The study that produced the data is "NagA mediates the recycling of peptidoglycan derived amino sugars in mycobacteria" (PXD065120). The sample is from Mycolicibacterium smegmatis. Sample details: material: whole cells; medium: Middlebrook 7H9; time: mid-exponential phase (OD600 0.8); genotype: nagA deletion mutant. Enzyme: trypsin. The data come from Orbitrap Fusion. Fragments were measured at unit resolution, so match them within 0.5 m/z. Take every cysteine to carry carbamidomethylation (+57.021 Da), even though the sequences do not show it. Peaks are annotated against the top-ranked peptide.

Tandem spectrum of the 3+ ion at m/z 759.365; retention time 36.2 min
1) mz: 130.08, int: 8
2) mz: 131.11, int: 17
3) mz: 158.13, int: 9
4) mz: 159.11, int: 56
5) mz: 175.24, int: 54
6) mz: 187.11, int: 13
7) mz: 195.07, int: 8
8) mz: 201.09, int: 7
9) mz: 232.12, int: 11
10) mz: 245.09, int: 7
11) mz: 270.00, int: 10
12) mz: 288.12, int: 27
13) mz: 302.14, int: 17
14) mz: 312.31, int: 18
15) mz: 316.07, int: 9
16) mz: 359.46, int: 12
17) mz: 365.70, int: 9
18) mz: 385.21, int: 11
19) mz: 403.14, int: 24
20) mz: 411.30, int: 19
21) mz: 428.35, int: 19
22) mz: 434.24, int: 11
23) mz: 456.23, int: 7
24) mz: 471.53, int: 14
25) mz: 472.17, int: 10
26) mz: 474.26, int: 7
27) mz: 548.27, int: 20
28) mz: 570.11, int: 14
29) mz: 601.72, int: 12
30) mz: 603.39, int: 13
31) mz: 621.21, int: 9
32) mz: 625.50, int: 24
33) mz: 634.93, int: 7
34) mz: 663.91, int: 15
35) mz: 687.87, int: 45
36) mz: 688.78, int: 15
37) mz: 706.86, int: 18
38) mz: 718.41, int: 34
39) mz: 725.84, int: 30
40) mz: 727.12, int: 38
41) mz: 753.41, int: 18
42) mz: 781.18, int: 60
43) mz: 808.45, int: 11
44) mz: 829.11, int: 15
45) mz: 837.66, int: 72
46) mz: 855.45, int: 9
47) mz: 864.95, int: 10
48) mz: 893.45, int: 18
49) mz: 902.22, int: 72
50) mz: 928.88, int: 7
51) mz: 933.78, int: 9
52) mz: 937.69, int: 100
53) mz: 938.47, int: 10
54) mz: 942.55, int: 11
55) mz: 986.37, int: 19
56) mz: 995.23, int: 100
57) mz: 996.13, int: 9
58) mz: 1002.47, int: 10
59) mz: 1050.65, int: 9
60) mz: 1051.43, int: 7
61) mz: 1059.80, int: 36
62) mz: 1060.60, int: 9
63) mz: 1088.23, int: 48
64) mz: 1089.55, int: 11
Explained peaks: y1 +R 175.24, y2 +H 312.31, y3 +V 411.30, y4 +H 548.27, y6 +GL 718.41, y7 +H 855.45, y7++ 428.35, y8 +S 942.55, y11++ +RFE 687.87, y13++ +AD 781.18, y14++ +L 837.66, y15++ +E 902.22, y16++ +A 937.69, y16+++ 625.50, y17++ +D 995.23, y17+++ 663.91, y18++ +E 1059.80, y18+++ 706.86, y19++ +G 1088.23, y19+++ 725.84, b2 +TG 159.11, b3 +E 288.12, b4 +D 403.14, b5 +A 474.26, b11++ 603.39, b15++ 808.45, b16++ +L 864.95, y1-NH3 158.13, y18-H2O++ 1050.65, b5-H2O 456.23, a2 131.11, p-H2O+++ 753.41
Peptide: TGEDAELADRFESHGLHVHR (99%)
Mods: none; Theoretical neutral mass: 2275.0730 Da; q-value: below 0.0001; Taxon: Mycolicibacterium smegmatis; Neutral mass: 2275.073 Da; Residues the ladder does not order: A8-D9, R10-F11